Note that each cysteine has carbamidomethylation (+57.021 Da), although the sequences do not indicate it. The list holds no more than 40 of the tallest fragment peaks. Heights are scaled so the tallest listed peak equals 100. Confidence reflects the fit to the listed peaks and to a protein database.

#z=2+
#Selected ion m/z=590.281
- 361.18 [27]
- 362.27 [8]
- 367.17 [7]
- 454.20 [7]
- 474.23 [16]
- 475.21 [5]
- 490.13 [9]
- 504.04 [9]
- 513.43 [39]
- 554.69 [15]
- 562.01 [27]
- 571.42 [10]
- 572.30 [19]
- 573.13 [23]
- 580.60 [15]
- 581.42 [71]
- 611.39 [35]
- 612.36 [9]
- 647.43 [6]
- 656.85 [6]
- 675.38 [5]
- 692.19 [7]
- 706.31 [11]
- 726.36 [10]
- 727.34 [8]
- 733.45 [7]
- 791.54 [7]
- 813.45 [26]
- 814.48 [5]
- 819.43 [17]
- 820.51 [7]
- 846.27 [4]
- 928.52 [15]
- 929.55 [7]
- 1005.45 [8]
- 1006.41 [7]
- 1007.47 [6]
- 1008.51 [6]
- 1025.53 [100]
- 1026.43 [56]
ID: GPPDSDHIWR 0.99
PTMs: none
Chemical formula: C52H74N16O16
Share of listed intensity explained: 75%
Bonds covered: 9 of 9
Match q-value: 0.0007
Precursor neutral mass: 1178.547 Da
Interpreted peaks:
y2: 361.18
y3: 474.23
y4: 611.39
y5: 726.36
y6: 813.45
y7: 928.52
y8: 1025.53
y8^2: 513.43
y9^2: 562.01
b4: 367.17
b5: 454.20
b7: 706.31
b8: 819.43
b9: 1005.45
p-H2O^2: 581.42
y2 isotope: 362.27
y3 isotope: 475.21
y4 isotope: 612.36
y6 isotope: 814.48
b8 isotope: 820.51
y7 isotope: 929.55
y8 isotope: 1026.43

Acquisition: The sample is from Arabidopsis thaliana. Protease used: trypsin. Data were collected on LTQ Orbitrap Velos. Fragments were measured at unit resolution, so match them within 0.5 m/z.